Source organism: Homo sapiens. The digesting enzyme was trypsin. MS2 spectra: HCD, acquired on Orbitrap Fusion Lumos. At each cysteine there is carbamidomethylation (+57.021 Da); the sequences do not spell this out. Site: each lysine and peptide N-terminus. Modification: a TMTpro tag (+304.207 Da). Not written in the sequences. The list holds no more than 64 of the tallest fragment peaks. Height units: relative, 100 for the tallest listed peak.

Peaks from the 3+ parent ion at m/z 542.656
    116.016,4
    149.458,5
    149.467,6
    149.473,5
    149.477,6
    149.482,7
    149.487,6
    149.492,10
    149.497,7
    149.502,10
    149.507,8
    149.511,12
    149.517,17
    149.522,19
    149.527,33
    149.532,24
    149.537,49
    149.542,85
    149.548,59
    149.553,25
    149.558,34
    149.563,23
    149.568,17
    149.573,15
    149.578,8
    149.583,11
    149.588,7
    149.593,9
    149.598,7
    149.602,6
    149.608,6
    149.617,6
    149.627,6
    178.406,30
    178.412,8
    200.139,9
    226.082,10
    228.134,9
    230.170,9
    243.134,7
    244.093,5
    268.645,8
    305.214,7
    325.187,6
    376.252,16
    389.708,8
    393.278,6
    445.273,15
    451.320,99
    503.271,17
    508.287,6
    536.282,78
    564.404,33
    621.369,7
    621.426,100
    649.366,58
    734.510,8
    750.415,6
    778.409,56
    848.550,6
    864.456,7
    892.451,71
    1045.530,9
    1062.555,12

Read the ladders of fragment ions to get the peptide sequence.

Given a precursor m/z of 542.656 and a charge of 3+, the neutral mass equals 1624.946 Da.

Take water plus a proton (19.018) as the start and read the y series from the C-terminus:
y1 451.320: +432.302 = K(+304.21)
y2 564.404: +113.084 = L/I
y3 621.426: +57.022 = G
y4 734.510: +113.084 = L/I
y5 848.550: +114.040 = N
Spacing between the final y ion and MH+: 777.40 = an unassigned stretch

Series: b; read from: N-terminus; start: a proton (1.007):
b1 376.252: +375.245 = A with the terminal +304.21
b2 536.282: +160.030 = C(+57.02)
b3 649.366: +113.084 = L/I
b4 778.409: +129.043 = E
b5 892.451: +114.042 = N
b7 1062.555: +170.104 = tentatively A + V, or G + L/I, order unknown
MH+ minus water minus the last b ion: 545.39 = tentatively K(+304.21) + L/I, order unknown

The spectrum matches ACLENLGLK, whose calculated mass is 1624.947 Da. Caveat: nothing in these steps tells L from I.

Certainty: confident, 99%
Explained peaks:
m/z 200.139: internal NL-CO
m/z 226.082: internal EN-H2O
m/z 228.134: internal NL
m/z 243.134: internal LE
m/z 244.093: internal EN
m/z 305.214: intact tag
m/z 376.252: b1
m/z 451.320: y1
m/z 508.287: a2
m/z 536.282: b2
m/z 564.404: y2
m/z 621.369: a3
m/z 621.426: y3
m/z 649.366: b3
m/z 734.510: y4
m/z 750.415: a4
m/z 778.409: b4
m/z 848.550: y5
m/z 864.456: a5
m/z 892.451: b5
m/z 1045.530: b7-NH3
m/z 1062.555: b7